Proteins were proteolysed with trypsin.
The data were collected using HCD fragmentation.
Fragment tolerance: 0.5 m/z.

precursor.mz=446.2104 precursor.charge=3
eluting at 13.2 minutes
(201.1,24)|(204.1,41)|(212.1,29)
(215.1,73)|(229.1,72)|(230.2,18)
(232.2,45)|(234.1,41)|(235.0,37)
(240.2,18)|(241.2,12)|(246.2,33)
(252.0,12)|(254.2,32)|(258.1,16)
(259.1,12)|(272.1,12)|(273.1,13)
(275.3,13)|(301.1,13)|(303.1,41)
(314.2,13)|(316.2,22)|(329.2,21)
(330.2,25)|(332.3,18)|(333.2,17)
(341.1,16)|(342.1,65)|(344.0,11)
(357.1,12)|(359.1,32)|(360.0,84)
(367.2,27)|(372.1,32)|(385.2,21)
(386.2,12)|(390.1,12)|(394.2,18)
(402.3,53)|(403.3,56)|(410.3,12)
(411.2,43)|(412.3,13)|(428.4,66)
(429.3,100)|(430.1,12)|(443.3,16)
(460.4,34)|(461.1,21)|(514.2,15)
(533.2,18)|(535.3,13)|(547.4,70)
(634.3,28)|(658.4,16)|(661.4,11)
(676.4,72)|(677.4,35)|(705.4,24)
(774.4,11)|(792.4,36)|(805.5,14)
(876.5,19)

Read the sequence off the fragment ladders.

The precursor, m/z 446.2104 with charge state 3+, has neutral mass 1335.609 Da.

Reading the y ions from the C-terminus, with water plus a proton (19.018) as the start:
y2 275.3: +256.3 = a mass that would fit K/Q + K/Q
y3 332.3: +57.0 = G
y4 403.3: +71.0 = A
y5 460.4: +57.1 = G
y6 547.4: +87.0 = S
y7 676.4: +129.0 = E
y8 805.5: +129.1 = E
y9 876.5: +71.0 = A
Gap from the last y ion to MH+: 460.1 = an unassigned stretch

Starting from a proton (1.007), the b series reads from the N-terminus:
b2 232.2: +231.2 = a gap consistent with A + C(+57.02)
b3 303.1: +70.9 = A
b4 390.1: +87.0 = S
b? 661.4: +271.3 = a gap consistent with D + R

Between the cleavages of b 390.1 and y 876.5, by the precursor mass: 71.0 = A

Result: {231.2}ASAAEESGAG{256.3}, incomplete where a mass is shown.

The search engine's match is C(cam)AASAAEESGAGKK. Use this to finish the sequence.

C(cam)A accounts for the 231.2 gap (calc. 231.068).
KK accounts for the 256.3 gap (calc. 256.190).
The peptide's calculated mass is 1335.609 Da.

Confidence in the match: 0.99
Ions assigned: y7 (676.4); y6 (547.4); y4 (403.3); b2 (232.2); a2 (204.1); b3 (303.1); y7 M+1 (677.4); y5 (460.4); b4-18 (372.1); y9 (876.5); y3 (332.3); y5-17 or b5-18 (443.3); y8 (805.5); y3-18 (314.2); y2 (275.3); b4 (390.1); b7 (661.4)